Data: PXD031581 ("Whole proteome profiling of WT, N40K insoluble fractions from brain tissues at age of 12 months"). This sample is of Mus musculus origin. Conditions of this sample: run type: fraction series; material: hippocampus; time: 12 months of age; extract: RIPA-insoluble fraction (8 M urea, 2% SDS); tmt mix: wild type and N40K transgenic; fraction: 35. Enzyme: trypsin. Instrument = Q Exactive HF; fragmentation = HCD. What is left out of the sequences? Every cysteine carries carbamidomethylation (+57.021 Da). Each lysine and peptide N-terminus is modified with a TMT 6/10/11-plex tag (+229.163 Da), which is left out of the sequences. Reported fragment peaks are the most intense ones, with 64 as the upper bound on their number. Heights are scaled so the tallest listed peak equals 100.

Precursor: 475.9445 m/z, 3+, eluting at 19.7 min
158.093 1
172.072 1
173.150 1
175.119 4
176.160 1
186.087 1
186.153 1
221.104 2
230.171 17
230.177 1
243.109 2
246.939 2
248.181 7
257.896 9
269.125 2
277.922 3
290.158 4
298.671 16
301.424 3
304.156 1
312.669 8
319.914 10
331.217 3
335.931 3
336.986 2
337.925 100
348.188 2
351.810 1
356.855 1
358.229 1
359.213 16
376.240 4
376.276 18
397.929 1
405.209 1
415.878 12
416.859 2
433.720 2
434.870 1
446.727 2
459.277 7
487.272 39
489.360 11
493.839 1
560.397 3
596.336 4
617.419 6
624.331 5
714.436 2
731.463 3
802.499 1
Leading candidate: EQHANGALK - secure
Molecular formula: C56[13C]8H106N16[15N]2O18 | Theoretical neutral mass: 1424.8142 Da | Explained intensity: 43% | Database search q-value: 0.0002 | Protein's organism: Mus musculus | Observed mass: 1424.812 Da
Labelled peaks: 376.276: y1; 489.360: y2; 560.397: y3; 617.419: y4; 731.463: y5; 802.499: y6; 359.213: b1; 487.272: b2; 624.331: b3; 312.669: b3^2; 348.188: b4^2; 405.209: b5^2; 433.720: b6^2; 714.436: y5-NH3; 304.156: b3-NH3^2; 331.217: a1; 459.277: a2; 596.336: a3; 243.109: internal-ANG; 230.171: whole tag